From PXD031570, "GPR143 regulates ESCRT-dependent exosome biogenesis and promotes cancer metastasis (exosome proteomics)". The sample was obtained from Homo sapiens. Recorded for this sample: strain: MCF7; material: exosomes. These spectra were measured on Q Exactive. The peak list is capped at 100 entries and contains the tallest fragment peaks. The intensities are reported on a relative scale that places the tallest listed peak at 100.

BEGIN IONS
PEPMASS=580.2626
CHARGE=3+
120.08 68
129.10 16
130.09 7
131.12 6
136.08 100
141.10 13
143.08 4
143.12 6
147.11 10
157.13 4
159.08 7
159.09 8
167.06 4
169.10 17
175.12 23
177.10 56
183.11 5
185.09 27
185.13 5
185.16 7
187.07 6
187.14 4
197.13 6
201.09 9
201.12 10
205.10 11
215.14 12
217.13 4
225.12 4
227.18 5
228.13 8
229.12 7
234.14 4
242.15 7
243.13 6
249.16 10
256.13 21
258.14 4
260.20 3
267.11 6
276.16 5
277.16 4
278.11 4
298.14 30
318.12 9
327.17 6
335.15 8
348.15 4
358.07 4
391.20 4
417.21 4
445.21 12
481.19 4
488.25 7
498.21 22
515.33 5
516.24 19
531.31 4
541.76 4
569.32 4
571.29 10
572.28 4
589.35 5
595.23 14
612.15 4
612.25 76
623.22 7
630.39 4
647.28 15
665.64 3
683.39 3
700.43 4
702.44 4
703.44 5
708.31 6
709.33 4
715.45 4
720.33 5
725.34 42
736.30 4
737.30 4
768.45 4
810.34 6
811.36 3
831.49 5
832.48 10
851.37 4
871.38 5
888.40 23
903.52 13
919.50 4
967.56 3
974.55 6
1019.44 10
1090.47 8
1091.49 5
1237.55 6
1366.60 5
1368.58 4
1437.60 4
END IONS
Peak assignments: 120.08 immonium F | 136.08 immonium Y | 141.10 int(PA-CO) | 169.10 int(PA) | 175.12 y1 | 177.10 a2 | 201.09 int(AE) | 205.10 b2 | 228.13 int(LN) | 249.16 int(YL-CO) | 277.16 int(YL) | 278.11 int(NY) | 298.14 int(PAE) | 318.12 y2-NH3 | 335.15 y2 | 348.15 int(AEF) | 391.20 int(YLN) | 445.21 int(FPAE) | 481.19 y3-NH3 | 498.21 y3 | 516.24 int(PAEFA) | 595.23 y4-NH3 | 612.25 y4 | 647.28 int(PAEFAM) | 708.31 y5-NH3 | 720.33 b7 | 725.34 y5 | 851.37 b8 | 888.40 y6 | 1019.44 y7 | 1090.47 y8 | 1091.49 y8 isotope | 1237.55 y9 | 1366.60 y10
Call: GFPAEFAMYLNYC(cam)R
Posterior probability: 0.99
Modifications: carbamidomethylation on C13; Calculated monoisotopic mass: 1737.7643 Da; Precursor mass error: +0.9 ppm; Measured neutral mass: 1737.766 Da